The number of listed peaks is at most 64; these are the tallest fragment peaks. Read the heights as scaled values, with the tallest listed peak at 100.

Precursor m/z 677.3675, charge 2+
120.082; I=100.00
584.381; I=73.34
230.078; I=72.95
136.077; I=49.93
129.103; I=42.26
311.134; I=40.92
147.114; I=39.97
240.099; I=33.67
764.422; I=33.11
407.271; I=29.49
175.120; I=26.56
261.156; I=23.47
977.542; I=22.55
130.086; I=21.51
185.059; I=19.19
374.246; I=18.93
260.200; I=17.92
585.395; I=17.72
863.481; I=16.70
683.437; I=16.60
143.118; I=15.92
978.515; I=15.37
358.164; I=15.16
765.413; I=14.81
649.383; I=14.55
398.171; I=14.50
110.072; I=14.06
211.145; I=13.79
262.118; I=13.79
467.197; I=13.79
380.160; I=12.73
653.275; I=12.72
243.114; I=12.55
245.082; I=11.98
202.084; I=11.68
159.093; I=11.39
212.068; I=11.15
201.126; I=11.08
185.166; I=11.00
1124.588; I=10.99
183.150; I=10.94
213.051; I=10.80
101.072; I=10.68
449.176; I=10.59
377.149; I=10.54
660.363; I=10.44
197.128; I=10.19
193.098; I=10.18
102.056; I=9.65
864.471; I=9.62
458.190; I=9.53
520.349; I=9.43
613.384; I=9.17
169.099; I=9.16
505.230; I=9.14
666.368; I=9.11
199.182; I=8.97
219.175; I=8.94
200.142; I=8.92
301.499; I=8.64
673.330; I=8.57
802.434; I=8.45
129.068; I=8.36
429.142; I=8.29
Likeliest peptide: [-17.0265]-QQASSWVPLLNK
ID confidence: 0.99
Modified residues: cyclisation to pyroglutamate on the N-terminus; Elemental formula: C62H96N16O18; Calculated mass: 1352.7089 Da; Error: +8.6 ppm; Intensity explained: 32%; Bonds covered: 8 of 11; Source protein: Secreted frizzled-related protein 1 (SFRP1, Q8N474); Protein's organism: Homo sapiens; Order taken from the database: Q1-Q2, S5-W6, P8-L9
Marked peaks:
mz,ion
147.114,y1
261.156,y2
374.246,y3
584.381,y5
683.437,y6
240.099,b2
311.134,b3
398.171,b4
129.103,y1-H2O
130.086,y1-NH3
380.160,b4-H2O
467.197,b5-H2O
653.275,b6-H2O
101.072,imm Q
159.093,imm W

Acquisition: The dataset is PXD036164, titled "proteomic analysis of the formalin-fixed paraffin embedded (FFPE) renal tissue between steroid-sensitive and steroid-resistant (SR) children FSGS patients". Taxon: Homo sapiens. Conditions of this sample: material: kidney biopsy, formalin-fixed paraffin-embedded; clinical group: focal segmental glomerulosclerosis (children). The digestion used trypsin. Fragmentation: HCD; instrument: Q Exactive HF.